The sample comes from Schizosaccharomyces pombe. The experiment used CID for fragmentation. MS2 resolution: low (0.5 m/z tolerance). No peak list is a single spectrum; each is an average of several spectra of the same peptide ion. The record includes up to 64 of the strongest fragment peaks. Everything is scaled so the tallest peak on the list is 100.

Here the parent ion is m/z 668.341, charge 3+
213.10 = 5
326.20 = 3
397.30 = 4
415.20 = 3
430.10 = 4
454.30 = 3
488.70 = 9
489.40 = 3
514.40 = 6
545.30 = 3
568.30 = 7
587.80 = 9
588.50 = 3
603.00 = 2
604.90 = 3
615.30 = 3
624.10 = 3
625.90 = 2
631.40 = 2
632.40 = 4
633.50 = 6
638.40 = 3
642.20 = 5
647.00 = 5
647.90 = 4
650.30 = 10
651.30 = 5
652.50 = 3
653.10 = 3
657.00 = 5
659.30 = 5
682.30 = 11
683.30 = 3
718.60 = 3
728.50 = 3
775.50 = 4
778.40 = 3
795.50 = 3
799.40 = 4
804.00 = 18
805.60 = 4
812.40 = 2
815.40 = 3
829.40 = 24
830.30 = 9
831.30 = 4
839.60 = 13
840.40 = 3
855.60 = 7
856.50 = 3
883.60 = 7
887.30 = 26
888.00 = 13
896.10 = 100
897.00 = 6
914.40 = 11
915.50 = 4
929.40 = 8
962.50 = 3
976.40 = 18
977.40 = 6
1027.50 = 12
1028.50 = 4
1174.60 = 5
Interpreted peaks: 213.10 is b2; 326.20 is b3; 397.30 is b4; 454.30 is y3; 488.70 is y7++; 514.40 is b10++; 545.30 is y8++; 568.30 is y4; 587.80 is b11++; 638.40 is y10++; 682.30 is y5; 683.30 is y5 iso1; 728.50 is b7; 775.50 is b14++; 799.40 is b8; 804.00 is y13++; 829.40 is y6; 830.30 is y6 iso1; 839.60 is y14++; 887.30 is y15-NH3++ or y15-H2O++; 896.10 is y15++; 914.40 is b9; 915.50 is b9 iso1; 929.40 is b16++; 976.40 is y7; 977.40 is y7 iso1; 1027.50 is b10; 1028.50 is b10 iso1; 1174.60 is b11
Rank 1: VIIAPSFADIFFNNC[Carbamidomethyl]FK
Probability: 99%
Modified residues: carbamidomethylation on C15
Theoretical neutral mass: 2002.0023 Da
Share of listed intensity explained: 70%
Backbone bonds with an ion: 12 of 16